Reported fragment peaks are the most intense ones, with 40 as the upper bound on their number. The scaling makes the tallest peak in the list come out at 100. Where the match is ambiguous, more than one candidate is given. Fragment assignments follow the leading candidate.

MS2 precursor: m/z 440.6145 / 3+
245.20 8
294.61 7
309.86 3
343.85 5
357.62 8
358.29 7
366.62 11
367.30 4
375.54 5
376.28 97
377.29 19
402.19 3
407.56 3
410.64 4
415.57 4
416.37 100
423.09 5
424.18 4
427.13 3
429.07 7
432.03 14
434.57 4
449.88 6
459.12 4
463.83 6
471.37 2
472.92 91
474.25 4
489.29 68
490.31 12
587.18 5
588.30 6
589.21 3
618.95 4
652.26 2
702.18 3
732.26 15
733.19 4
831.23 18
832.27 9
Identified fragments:
416.37	b7++
376.28	y1+
472.92	b8++
489.29	y2+
377.29	y1+ iso1
831.23	b7+
732.26	b6+
490.31	y2+ iso1
366.62	b6++
832.27	b7+ iso1
245.20	y2++
357.62	b6-H2O++
294.61	y3++
588.30	y3+
733.19	b6+ iso1
Interpretation: (+229.16)-GSSASLVLK(+229.16) - likely, 75%
Measured neutral mass: 1318.822 Da

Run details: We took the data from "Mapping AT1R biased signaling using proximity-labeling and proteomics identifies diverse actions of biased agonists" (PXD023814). The sample was taken from Homo sapiens. Sample conditions: material: cells (streptavidin-enriched proximity-labeled proteins); genotype: doxycycline-inducible AT1R-APEX overexpression; extract: biotin-streptavidin enrichment; method: TMT multiplexed labeling, Orbitrap. Proteins were digested with trypsin. Which fragmentation method? CID. Fragment m/z values are accurate only to about 0.5.